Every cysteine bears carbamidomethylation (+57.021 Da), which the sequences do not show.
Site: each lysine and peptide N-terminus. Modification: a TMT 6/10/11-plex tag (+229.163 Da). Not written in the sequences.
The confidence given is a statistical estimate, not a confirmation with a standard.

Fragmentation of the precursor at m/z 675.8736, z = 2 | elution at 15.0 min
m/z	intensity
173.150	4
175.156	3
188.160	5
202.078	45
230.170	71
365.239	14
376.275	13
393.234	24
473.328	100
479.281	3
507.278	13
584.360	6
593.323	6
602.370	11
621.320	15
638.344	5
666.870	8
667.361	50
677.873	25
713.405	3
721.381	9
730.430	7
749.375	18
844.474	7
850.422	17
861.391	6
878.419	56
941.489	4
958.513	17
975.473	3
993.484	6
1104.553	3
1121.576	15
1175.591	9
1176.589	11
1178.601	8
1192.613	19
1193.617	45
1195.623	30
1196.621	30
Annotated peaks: y1+ 376.275; y2+ 473.328; y3+ 602.370; y4+ 730.430; y5+ 844.474; y6+ 958.513; b1+ 393.234; b2+ 507.278; b3+ 621.320; b4+ 749.375; b5+ 878.419; b6+ 975.473; y3-H2O+ 584.360; y4-NH3+ 713.405; y6-NH3+ 941.489; b5-NH3+ 861.391; a1+ 365.239; a2+ 479.281; a3+ 593.323; a4+ 721.381; a5+ 850.422; p-H2O++ 666.870; p-NH3++ 667.361; tag ion 230.170
Proposed sequence: YNNQEPK
Confidence: confident
Elemental formula: C54[13C]8H97N13[15N]2O18 | Precursor mass error: -1.4 ppm | Explained intensity: 65% | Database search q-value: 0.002 | Measured neutral mass: 1349.733 Da | Stretches of unproven order: none

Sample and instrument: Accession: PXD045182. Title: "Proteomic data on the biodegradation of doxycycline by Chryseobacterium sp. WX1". Taxon: Chryseobacterium sp. P567. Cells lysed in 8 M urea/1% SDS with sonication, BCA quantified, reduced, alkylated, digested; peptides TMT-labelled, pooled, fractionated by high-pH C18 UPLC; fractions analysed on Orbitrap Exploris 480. The sample: strain: WX1; material: cells; time: 24 h; medium: doxycycline degradation medium. Proteolysis: trypsin. Instrument and fragmentation method: Orbitrap Exploris 480, HCD.